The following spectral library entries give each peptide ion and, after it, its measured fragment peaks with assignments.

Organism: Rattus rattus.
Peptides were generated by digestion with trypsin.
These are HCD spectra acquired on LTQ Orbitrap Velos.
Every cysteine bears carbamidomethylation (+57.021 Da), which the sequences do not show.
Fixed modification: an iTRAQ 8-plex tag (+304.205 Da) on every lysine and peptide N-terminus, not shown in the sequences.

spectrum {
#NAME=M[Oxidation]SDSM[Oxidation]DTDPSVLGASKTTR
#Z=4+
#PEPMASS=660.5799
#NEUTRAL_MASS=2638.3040
# Product m/z | height | label
102.0549 | 0.02 | 
110.0715 | 0.04 | 
139.0870 | 0.03 | 
141.0939 | 0.06 | 
143.1010 | 0.07 | 
145.1063 | 0.07 | 
147.1096 | 0.07 | 
149.1160 | 0.03 | 
153.0660 | 0.02 | 
153.1086 | 0.04 | 
157.0974 | 0.06 | 
158.0917 | 0.02 | y1-NH3
159.1050 | 0.03 | 
161.1103 | 0.03 | 
163.1116 | 0.04 | 
167.0814 | 0.06 | 
171.0771 | 0.02 | 
175.1192 | 0.18 | y1
185.0923 | 0.09 | 
199.0727 | 0.02 | 
201.1842 | 0.19 | 
203.1834 | 0.09 | 
205.1905 | 0.04 | 
219.1944 | 0.14 | 
221.1946 | 0.04 | 
223.2016 | 0.05 | 
266.1495 | 0.06 | internal-PSV-H2O
274.1872 | 0.07 | 
282.1077 | 0.04 | internal-DPS-H2O
284.1603 | 0.06 | internal-PSV
288.2012 | 0.03 | 
300.1190 | 0.02 | internal-DPS
305.2090 | 0.11 | tag ion
323.2004 | 0.02 | y6+++
388.2500 | 0.03 | 
390.3004 | 0.04 | 
418.2074 | 0.06 | 
418.2931 | 0.23 | 
419.2328 | 0.03 | 
429.0883 | 0.17 | 
434.2519 | 0.10 | 
435.2361 | 0.13 | 
444.7367 | 0.03 | 
445.1200 | 1.00 | 
445.1902 | 0.02 | 
445.2655 | 0.02 | 
451.3162 | 0.05 | 
452.2448 | 0.15 | b1
503.2198 | 0.02 | 
508.3386 | 0.04 | 
512.8050 | 0.15 | y7++
514.3025 | 0.05 | 
519.3362 | 0.02 | 
531.3757 | 0.11 | 
533.3207 | 0.03 | 
539.2817 | 0.02 | b2
547.3362 | 0.11 | 
557.3085 | 0.02 | 
559.3421 | 0.04 | 
569.2303 | 0.02 | 
569.3469 | 0.14 | y8++
569.8477 | 0.14 | y8++ isotope
572.3318 | 0.07 | 
590.2986 | 0.04 | 
606.1350 | 0.02 | 
609.3704 | 0.02 | 
617.2974 | 0.04 | 
618.8838 | 0.06 | y9++
632.4281 | 0.07 | 
640.0014 | 0.02 | 
640.9417 | 0.02 | 
643.2983 | 0.02 | 
644.3004 | 0.03 | 
652.7786 | 0.04 | 
654.3016 | 0.07 | 
655.2959 | 0.02 | 
662.4002 | 0.10 | y10++
667.8924 | 0.02 | 
710.9242 | 0.22 | y11++
711.4236 | 0.28 | y11++ isotope
723.3315 | 0.03 | b4-H2O
732.8838 | 0.02 | 
741.3416 | 0.04 | b4
768.4293 | 0.03 | 
780.3782 | 0.03 | 
806.3685 | 0.02 | 
818.9582 | 0.02 | y13++
837.4123 | 0.02 | 
863.4326 | 0.03 | 
864.4028 | 0.02 | 
888.3771 | 0.02 | b5
897.5688 | 0.02 | 
960.4368 | 0.03 | 
967.5991 | 0.02 | 
1024.6080 | 0.11 | y7
1116.6494 | 0.04 | 
1137.6930 | 0.05 | y8
1155.4784 | 0.03 | b8-CH4SO
1514.8367 | 0.03 | 
1517.4701 | 0.02 | 
}
Chance of being right: 0.99

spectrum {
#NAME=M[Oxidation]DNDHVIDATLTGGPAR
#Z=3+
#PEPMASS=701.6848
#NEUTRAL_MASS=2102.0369
# Product m/z | height | label
110.0714 | 1.00 | immonium H
112.0870 | 0.02 | immonium R-NH3
141.1010 | 0.03 | internal-PA-CO
143.1006 | 0.03 | 
145.1067 | 0.02 | 
147.1097 | 0.02 | 
155.0817 | 0.02 | internal-GP
158.0927 | 0.04 | y1-NH3
159.1042 | 0.02 | 
169.0973 | 0.04 | internal-PA
175.1190 | 0.15 | y1
185.1652 | 0.02 | 
186.1233 | 0.03 | 
187.1444 | 0.02 | 
201.1835 | 0.06 | 
203.1837 | 0.03 | 
205.1898 | 0.02 | 
209.1398 | 0.05 | internal-HV-CO
212.1032 | 0.02 | internal-GGP
219.1945 | 0.03 | 
221.1939 | 0.02 | 
225.0982 | 0.07 | internal-DH-CO
226.1178 | 0.03 | internal-GPA
229.1156 | 0.02 | internal-ID
236.0659 | 0.04 | 
237.1348 | 0.02 | internal-HV
253.0931 | 0.02 | internal-DH
255.1462 | 0.02 | 
270.1082 | 0.03 | internal-DAT-H2O
283.1404 | 0.02 | internal-GGPA
283.1770 | 0.02 | 
288.1187 | 0.02 | internal-DAT
305.2107 | 0.03 | tag ion
326.1825 | 0.15 | y3-NH3
328.1888 | 0.02 | internal-VID
343.2099 | 0.02 | y3
349.1249 | 0.02 | 
366.1750 | 0.03 | 
367.1366 | 0.03 | internal-NDH
383.2034 | 0.08 | y4-NH3
388.2472 | 0.06 | 
390.6996 | 0.02 | 
398.6749 | 0.02 | 
400.2315 | 0.04 | y4
401.2000 | 0.02 | internal-IDAT
403.6902 | 0.03 | 
412.2007 | 0.05 | 
412.6956 | 0.09 | 
421.2076 | 0.23 | 
423.1986 | 0.02 | 
426.1989 | 0.03 | 
429.0885 | 0.07 | 
435.2048 | 0.21 | 
440.2252 | 0.07 | y5-NH3
444.2008 | 0.06 | 
444.6939 | 0.11 | 
445.1200 | 0.40 | 
445.2338 | 0.03 | 
452.2446 | 0.08 | b1
452.7041 | 0.03 | 
453.2062 | 0.43 | 
457.2525 | 0.10 | y5
458.1991 | 0.02 | b5-H2O++
458.2450 | 0.02 | 
467.2033 | 0.20 | b5++
470.7425 | 0.03 | y10-H2O++
484.2445 | 0.02 | 
484.7381 | 0.03 | 
502.7415 | 0.03 | 
503.2741 | 0.13 | b2-CH4SO
516.7371 | 0.02 | b6++
523.2607 | 0.02 | 
541.2736 | 0.05 | y6-NH3
558.2997 | 0.13 | y6
567.2731 | 0.06 | b2
598.7937 | 0.03 | 
617.3151 | 0.07 | b3-CH4SO
630.7950 | 0.03 | b8++
634.3490 | 0.02 | 
671.3828 | 0.08 | y7
681.3147 | 0.05 | b3
715.3155 | 0.02 | 
731.3444 | 0.03 | 
732.3436 | 0.57 | b4-CH4SO
772.4312 | 0.09 | y8
796.3412 | 0.33 | b4
799.4398 | 0.03 | 
825.4639 | 0.02 | y9-H2O
841.4071 | 0.02 | 
843.4680 | 0.27 | y9
869.4002 | 0.06 | b5-CH4SO
905.3989 | 0.02 | a5
933.4005 | 0.04 | b5
940.4824 | 0.02 | y10-H2O
941.4734 | 0.02 | y10-NH3
958.4963 | 0.19 | y10
1027.5455 | 0.02 | 
1053.5714 | 0.02 | y11-H2O
1071.5784 | 0.21 | y11
1170.6472 | 0.04 | y12
}
Chance of being right: 0.99

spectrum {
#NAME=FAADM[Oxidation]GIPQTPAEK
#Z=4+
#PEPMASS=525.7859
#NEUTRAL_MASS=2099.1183
# Product m/z | height | label
101.4950 | 0.04 | 
102.0547 | 0.10 | immonium E
106.7173 | 0.04 | 
136.0759 | 0.08 | 
139.0870 | 0.08 | 
141.1017 | 0.28 | internal-PA-CO
143.1012 | 0.11 | 
143.1173 | 0.11 | 
145.1070 | 0.13 | 
147.1097 | 0.11 | 
153.1105 | 0.09 | 
153.7753 | 0.04 | 
159.1035 | 0.04 | 
161.1104 | 0.05 | 
169.0971 | 0.18 | internal-PA
181.0981 | 0.06 | 
182.0445 | 0.10 | 
198.1244 | 0.23 | internal-PQ-CO
199.0709 | 0.05 | 
201.1847 | 0.23 | 
203.1841 | 0.13 | 
205.0642 | 0.06 | internal-M[Oxidation]G
205.1903 | 0.08 | 
212.1033 | 0.05 | internal-QT-H2O
213.0862 | 0.07 | 
219.1942 | 0.24 | 
221.1937 | 0.15 | 
226.1187 | 1.00 | internal-PQ
230.1136 | 0.08 | internal-QT
252.1349 | 0.08 | 
256.0958 | 0.05 | 
258.1078 | 0.07 | internal-AAD
262.1579 | 0.04 | 
263.0702 | 0.23 | internal-DM[Oxidation]
264.1341 | 0.05 | 
266.1139 | 0.05 | 
282.1476 | 0.06 | 
283.1391 | 0.12 | 
298.1393 | 0.11 | internal-PAE
299.1755 | 0.04 | 
304.2291 | 0.04 | 
305.2095 | 0.20 | tag ion
309.1562 | 0.17 | internal-PQT-H2O
310.1391 | 0.13 | 
320.0913 | 0.09 | internal-DM[Oxidation]G
327.1660 | 0.56 | internal-PQT
334.1078 | 0.09 | internal-ADM[Oxidation]
344.1606 | 0.06 | 
355.2031 | 0.04 | 
374.7278 | 0.35 | y4++
405.1803 | 0.07 | 
416.2469 | 0.20 | y5-H2O++
424.2810 | 0.14 | a1
428.7133 | 0.09 | 
434.2550 | 0.12 | 
445.1200 | 0.27 | 
451.3161 | 0.55 | y1
452.2779 | 0.89 | b1
458.7664 | 0.08 | 
467.7682 | 0.21 | 
471.2655 | 0.06 | 
477.2508 | 0.06 | 
479.3857 | 0.04 | 
482.2740 | 0.05 | 
495.3186 | 0.09 | a2
520.2906 | 0.06 | 
523.3159 | 0.57 | b2
528.7923 | 0.06 | 
537.7963 | 0.08 | 
562.3475 | 0.18 | y2-H2O
576.3278 | 0.07 | 
577.3217 | 0.05 | 
580.3583 | 0.52 | y2
594.3522 | 0.24 | b3
596.3715 | 0.04 | 
648.3484 | 0.11 | 
651.3943 | 0.40 | y3
675.4046 | 0.08 | 
709.3813 | 0.53 | b4
725.9600 | 0.04 | 
748.4470 | 0.77 | y4
766.1084 | 0.05 | 
774.7004 | 0.04 | 
788.4235 | 0.10 | 
792.4197 | 0.05 | b5-CH4SO
849.4058 | 0.12 | 
849.5284 | 0.12 | 
850.4260 | 0.06 | 
856.4137 | 0.10 | b5
913.4369 | 0.56 | b6
934.5242 | 0.07 | 
962.5253 | 0.08 | b7-CH4SO
998.5181 | 0.08 | a7
999.2833 | 0.04 | 
999.5208 | 0.08 | a7 isotope
1026.5184 | 0.36 | b7
1056.5745 | 0.05 | 
1454.9358 | 0.04 | 
1516.2605 | 0.07 | 
1662.6458 | 0.04 | 
}
Chance of being right: 0.99